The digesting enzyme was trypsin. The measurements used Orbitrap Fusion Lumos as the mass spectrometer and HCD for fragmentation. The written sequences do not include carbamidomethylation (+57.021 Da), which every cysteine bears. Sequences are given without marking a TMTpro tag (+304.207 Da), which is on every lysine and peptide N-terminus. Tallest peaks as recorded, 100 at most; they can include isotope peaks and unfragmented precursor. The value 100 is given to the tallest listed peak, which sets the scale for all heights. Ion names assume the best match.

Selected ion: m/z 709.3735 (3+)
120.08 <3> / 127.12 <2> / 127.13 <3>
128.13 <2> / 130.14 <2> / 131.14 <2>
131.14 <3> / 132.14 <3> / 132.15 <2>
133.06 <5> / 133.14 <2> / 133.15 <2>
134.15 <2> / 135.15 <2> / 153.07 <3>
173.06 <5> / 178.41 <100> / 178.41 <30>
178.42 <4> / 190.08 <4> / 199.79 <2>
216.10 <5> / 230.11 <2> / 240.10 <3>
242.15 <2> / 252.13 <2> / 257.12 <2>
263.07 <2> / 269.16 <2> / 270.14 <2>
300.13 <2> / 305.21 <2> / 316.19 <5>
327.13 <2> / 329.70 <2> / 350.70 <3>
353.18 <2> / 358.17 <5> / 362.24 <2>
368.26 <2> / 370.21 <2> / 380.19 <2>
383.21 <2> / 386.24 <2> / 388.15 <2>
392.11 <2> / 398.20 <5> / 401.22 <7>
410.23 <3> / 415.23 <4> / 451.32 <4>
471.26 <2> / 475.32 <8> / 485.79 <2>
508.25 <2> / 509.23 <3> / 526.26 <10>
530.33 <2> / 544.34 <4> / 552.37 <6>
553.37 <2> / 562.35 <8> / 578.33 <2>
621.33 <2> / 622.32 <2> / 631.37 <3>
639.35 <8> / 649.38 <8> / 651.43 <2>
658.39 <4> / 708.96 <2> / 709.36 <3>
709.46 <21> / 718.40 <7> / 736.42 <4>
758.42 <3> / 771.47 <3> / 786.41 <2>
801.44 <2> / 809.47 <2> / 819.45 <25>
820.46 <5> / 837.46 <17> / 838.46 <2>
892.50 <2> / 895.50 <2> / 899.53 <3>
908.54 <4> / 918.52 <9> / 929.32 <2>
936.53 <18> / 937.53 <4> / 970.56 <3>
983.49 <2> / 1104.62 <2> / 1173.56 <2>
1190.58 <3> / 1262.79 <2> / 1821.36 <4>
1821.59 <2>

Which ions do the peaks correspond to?
120.08 -> imm. F, 127.12 -> reporter, 127.13 -> reporter, 128.13 -> reporter, 130.14 -> reporter, 131.14 -> reporter, 131.14 -> reporter, 132.14 -> reporter, 132.15 -> reporter, 133.14 -> reporter, 133.15 -> reporter, 134.15 -> reporter, 135.15 -> reporter, 173.06 -> y2-NH3, 190.08 -> y2, 252.13 -> int. PAT-H2O, 270.14 -> int. PAT, 300.13 -> y3-H2O, 305.21 -> cleaved tag, 358.17 -> int. TQQ, 362.24 -> b1, 370.21 -> int. QQL, 388.15 -> y4-NH3, 398.20 -> int. PATQ, 471.26 -> int. TQQL, 475.32 -> b2, 526.26 -> int. PATQQ, 544.34 -> b3-H2O, 562.35 -> b3, 631.37 -> b4-H2O, 639.35 -> int. PATQQL, 649.38 -> b4, 718.40 -> b5-H2O, 736.42 -> b5, 809.47 -> a6, 819.45 -> b6-H2O, 820.46 -> b6-H2O M+1, 837.46 -> b6, 838.46 -> b6 M+1, 908.54 -> a7, 918.52 -> b7-H2O, 936.53 -> b7, 937.53 -> b7 M+1, 1104.62 -> b9, 1173.56 -> y11-NH3, 1190.58 -> y11

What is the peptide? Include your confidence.
GISSSTVPATQQLFSQGN
Posterior probability: 99%

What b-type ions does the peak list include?
b1, b2, b3, b4, b5, b6, b7 and b9.

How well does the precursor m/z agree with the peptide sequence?
Theory gives m/z 709.3731; the error is then +0.5 ppm.